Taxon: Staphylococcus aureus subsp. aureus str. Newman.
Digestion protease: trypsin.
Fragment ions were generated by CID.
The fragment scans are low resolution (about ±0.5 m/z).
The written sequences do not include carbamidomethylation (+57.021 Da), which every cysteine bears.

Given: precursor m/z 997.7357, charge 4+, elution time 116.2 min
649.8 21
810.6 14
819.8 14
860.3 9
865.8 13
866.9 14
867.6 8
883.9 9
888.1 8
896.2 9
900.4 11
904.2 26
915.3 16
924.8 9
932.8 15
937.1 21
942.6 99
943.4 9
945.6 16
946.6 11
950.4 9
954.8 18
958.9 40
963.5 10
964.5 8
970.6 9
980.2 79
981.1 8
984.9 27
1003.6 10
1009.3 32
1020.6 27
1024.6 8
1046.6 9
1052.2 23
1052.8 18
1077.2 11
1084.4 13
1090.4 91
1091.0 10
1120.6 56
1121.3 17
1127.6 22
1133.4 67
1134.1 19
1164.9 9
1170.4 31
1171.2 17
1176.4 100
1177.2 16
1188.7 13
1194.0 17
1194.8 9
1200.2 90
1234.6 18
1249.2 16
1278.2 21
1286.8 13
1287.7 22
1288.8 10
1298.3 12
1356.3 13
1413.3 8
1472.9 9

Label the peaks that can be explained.
mz,ion
942.6,y24+++
963.5,b9
964.5,b9 isotope
980.2,y25+++
1009.3,y26+++
1020.6,y17++
1077.2,y18++
1090.4,y28+++
1120.6,y19++
1133.4,y29+++
1176.4,y30+++
1177.2,y20++
1200.2,y31+++
1298.3,y22++
1413.3,y24++

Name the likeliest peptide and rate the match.
#1 GVSFAEENESLDDQNISIAGHTFIDR[Label:13C(6)15N(4)]PNYQFTNLK[Label:13C(6)15N(2)]	99%

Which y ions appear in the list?
y17, y18, y19, y20, y22, y24, y25, y26, y28, y29, y30 and y31.